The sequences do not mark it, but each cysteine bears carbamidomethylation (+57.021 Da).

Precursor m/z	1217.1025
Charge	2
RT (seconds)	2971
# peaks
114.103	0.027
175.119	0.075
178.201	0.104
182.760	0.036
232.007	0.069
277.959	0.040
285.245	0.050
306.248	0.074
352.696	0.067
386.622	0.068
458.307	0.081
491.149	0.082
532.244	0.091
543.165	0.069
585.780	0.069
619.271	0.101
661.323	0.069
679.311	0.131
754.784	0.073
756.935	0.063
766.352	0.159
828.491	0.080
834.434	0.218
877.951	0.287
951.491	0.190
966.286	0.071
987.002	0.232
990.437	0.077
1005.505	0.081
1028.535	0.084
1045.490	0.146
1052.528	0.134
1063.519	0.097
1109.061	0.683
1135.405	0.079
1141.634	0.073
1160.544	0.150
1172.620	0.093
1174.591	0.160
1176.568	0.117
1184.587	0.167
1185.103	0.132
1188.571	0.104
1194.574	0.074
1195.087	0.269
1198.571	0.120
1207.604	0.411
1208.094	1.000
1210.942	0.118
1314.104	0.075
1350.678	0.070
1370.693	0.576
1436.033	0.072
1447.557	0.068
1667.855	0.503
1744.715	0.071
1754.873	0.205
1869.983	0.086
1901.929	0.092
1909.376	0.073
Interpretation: TDLMAFSPSLPLGLNKEEEGER (confident, 99%)
Mods: none
Error: +0.5 ppm
Intensity explained: 58%
Measured neutral mass: 2432.190 Da
Interpreted peaks: 175.12 -> y(1); 532.24 -> b(5); 619.27 -> y(5); 679.31 -> b(6); 766.35 -> b(7); 834.43 -> y(15)++; 877.95 -> y(16)++; 951.49 -> y(17)++; 987.00 -> y(18)++; 990.44 -> y(8); 1045.49 -> b(10)-H2O; 1052.53 -> y(19)++; 1063.52 -> b(10); 1109.06 -> y(20)++; 1160.54 -> b(11); 1208.09 -> prec-H2O++; 1370.69 -> y(12); 1667.86 -> y(15); 1754.87 -> y(16); 1901.93 -> y(17)

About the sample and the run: Fragmentation mode: HCD. Source: synthetic peptides.